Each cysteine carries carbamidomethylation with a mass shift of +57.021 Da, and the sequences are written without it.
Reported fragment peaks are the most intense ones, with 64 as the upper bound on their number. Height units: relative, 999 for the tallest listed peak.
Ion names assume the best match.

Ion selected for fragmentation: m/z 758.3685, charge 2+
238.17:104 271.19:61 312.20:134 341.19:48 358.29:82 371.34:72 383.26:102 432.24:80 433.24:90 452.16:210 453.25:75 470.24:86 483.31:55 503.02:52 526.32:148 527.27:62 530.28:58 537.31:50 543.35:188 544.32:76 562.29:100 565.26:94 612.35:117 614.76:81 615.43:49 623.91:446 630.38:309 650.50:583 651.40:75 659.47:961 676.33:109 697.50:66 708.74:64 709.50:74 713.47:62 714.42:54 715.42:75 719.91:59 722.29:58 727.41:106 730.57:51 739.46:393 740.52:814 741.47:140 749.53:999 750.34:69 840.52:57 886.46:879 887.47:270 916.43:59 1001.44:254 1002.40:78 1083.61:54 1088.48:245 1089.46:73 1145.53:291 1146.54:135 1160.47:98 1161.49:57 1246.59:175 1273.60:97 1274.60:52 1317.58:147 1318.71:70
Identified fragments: 433.24 is y3, 562.29 is y4, 676.33 is y5, 886.46 is y7, 1001.44 is y8, 1088.48 is y9, 1145.53 is y10, 1246.59 is y11, 623.91 is y11++, 1317.58 is y12, 659.47 is y12++, 371.34 is b4, 630.38 is b7, 727.41 is b8, 840.52 is b9, 1083.61 is b11, 614.76 is y11-H2O++, 650.50 is y12-H2O++, 612.35 is b7-H2O, 749.53 is precursor-H2O++, 887.47 is y7 iso1, 1002.40 is y8 iso1, 1089.46 is y9 iso1, 1146.54 is y10 iso1, 1318.71 is y12 iso1
Plausible peptides: {"VVATGSDPLNEEER": "99%"}
Calculated monoisotopic mass: 1514.7213 Da
Error: +0.8 ppm
Matched intensity: 61%
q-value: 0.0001
Measured neutral mass: 1514.722 Da
Order not shown by the fragments: E12-R14

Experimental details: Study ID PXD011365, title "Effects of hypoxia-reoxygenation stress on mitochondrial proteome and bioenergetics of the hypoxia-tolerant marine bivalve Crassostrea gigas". Taxon: Magallana gigas. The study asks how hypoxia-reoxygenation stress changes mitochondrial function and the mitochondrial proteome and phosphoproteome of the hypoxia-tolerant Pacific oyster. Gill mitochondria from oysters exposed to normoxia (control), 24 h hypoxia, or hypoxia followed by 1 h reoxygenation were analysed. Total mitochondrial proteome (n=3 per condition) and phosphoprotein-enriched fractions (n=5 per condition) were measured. The sample: material: gill mitochondria; extract: phosphoprotein-enriched mitochondrial proteins. Digestion was done with trypsin. Fragmentation: CID. Fragment m/z values are accurate only to about 0.5.